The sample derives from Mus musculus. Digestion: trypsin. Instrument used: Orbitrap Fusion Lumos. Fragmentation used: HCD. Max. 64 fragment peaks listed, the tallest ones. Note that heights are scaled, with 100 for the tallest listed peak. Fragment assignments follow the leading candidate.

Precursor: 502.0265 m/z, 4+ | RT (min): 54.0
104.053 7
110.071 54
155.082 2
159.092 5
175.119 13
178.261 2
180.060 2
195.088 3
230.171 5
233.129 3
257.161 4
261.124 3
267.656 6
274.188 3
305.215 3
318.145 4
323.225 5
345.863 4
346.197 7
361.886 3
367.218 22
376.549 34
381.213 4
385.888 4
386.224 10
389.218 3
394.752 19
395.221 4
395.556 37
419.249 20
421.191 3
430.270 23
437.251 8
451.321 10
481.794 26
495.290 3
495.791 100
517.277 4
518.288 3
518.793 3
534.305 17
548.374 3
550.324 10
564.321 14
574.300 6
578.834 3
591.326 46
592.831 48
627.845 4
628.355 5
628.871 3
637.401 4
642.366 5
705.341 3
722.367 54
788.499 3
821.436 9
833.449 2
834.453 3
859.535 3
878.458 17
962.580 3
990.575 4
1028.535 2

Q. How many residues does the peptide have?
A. Length: 15 residues.

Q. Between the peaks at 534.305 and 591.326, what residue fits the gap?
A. A gap of 57.021 fits glycine (G), residue mass 57.021.

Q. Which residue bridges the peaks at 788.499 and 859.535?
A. Delta = 71.036; match: alanine (A) (residue mass 71.037).

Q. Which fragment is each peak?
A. 495.791: b_6++; 110.071: H immonium; 722.367: y_6; 592.831: b_8++; 591.326: y_5; 395.556: b_8+++; 376.549: b_7+++; 430.270: b_5++; 394.752: b_4++; 534.305: y_4; 878.458: y_8; 564.321: b_7++; 175.119: y_1; 821.436: y_7; 437.251: y_3; 104.053: M immonium; 267.656: y_4++; 574.300: y_5-NH3; 642.366: b_9++; 318.145: internal GPY; 990.575: b_6; 517.277: y_4-NH3; 257.161: y_2-NH3; 233.129: internal PY-CO; 859.535: b_5; 195.088: internal HG; 305.215: tag ion; 962.580: a_6; 261.124: internal PY; 274.188: y_2; 705.341: y_6-NH3; 788.499: b_4; 155.082: internal GP

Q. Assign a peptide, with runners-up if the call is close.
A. [+304.2071]-IRVDAMHGVMGPYVR, probability 99%

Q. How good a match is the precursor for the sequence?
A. Against the calculated m/z of 502.0253, the error is +2.3 ppm.

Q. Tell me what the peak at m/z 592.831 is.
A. Peak m/z 592.831 -> b_8++: the first 8 residues (IRVDAMHG), charge 2+.

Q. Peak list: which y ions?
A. y1, y2, y3, y4, y5, y6, y7 and y8.

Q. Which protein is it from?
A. Phosphoglucomutase-like protein 5 (Pgm5, Q8BZF8), residues 225 to 239.